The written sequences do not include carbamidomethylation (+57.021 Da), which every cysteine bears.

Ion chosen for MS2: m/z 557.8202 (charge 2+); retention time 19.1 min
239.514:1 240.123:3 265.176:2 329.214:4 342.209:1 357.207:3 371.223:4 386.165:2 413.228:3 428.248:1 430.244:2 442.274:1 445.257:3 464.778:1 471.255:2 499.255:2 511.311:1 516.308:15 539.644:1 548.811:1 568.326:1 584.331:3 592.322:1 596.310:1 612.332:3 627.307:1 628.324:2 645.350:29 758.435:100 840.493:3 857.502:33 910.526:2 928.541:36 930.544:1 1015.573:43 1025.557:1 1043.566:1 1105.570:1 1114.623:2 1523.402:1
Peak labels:
m/z 516.308: y5
m/z 645.350: y6
m/z 758.435: y7
m/z 857.502: y8
m/z 928.541: y9
m/z 464.778: y9++
m/z 1015.573: y10
m/z 357.207: b4
m/z 428.248: y4-NH3
m/z 628.324: y6-NH3
m/z 910.526: y9-H2O
m/z 329.214: a4
m/z 548.811: prec-H2O++
m/z 371.223: internal-SAVI
m/z 386.165: internal-EAQG
Candidates:
1) VSAVIEAQGIK 0.99
PTMs: none; Backbone bonds with an ion: 6 of 10; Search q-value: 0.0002; Source protein: Septin-type G domain-containing protein (PDIGIT_LOCUS3028, A0A9W4U7V6); Residues the ladder does not order: A7-K11

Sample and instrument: Source organism: Periconia digitata. Recorded for this sample: strain: Y3 (CNCM I-4278); material: mycelium. The digesting enzyme was trypsin. Acquisition instrument: timsTOF Pro.